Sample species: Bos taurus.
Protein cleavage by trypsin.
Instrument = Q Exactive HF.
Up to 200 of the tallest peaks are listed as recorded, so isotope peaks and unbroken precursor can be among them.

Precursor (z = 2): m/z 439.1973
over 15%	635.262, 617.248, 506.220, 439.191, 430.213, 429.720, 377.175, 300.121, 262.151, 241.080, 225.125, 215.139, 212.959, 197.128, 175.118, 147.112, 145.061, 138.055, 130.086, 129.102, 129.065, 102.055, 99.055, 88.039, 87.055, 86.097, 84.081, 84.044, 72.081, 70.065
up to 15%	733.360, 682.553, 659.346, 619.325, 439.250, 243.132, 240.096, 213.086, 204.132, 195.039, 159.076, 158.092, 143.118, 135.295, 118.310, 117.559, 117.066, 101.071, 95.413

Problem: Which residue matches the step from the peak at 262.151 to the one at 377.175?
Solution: It works out to 115.024, which fits aspartate (D) (residue mass 115.027).

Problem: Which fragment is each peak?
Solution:
175.118  y1
262.151  y2
377.175  y3
506.220  y4
635.262  y5
243.132  b2
158.092  y1-NH3
617.248  y5-H2O
225.125  b2-H2O
102.055  a1
215.139  a2
84.044  immonium E-H2O
86.097  immonium L/I
88.039  immonium D

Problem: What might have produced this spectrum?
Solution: EIEEDSR
Estimated confidence: 98%

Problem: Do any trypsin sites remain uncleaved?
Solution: No missed sites.